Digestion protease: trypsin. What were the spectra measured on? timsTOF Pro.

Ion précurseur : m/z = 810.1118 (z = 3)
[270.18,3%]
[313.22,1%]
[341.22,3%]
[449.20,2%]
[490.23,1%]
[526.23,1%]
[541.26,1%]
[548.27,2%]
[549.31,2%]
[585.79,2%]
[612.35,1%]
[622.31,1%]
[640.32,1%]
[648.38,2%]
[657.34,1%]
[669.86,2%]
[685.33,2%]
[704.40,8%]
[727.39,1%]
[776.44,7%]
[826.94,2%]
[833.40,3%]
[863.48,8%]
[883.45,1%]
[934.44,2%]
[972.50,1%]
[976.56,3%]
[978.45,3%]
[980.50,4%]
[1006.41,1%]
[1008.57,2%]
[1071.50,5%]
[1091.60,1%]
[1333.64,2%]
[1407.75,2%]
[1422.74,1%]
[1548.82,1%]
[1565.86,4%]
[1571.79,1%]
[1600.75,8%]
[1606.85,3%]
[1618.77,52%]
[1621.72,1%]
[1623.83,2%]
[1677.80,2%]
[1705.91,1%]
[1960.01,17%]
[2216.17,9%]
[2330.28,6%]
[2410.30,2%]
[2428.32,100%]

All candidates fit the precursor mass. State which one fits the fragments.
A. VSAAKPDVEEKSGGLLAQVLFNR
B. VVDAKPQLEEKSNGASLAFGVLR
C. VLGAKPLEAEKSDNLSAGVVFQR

It's C: VLGAKPLEAEKSDNLSAGVVFQR.

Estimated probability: 99%
Fragment annotation:
  549.31 y4
  648.38 y5
  776.44 y7
  863.48 y8
  976.56 y9
  1960.01 y18
  980.50 y18²⁺
  2216.17 y21
  270.18 b3
  341.22 b4
  1008.57 b10
  612.35 b12²⁺
  669.86 b13²⁺
  1565.86 b15
  826.94 b16²⁺
  1548.82 b15-NH3
  1705.91 b17-H2O
  313.22 a4
  2428.32 p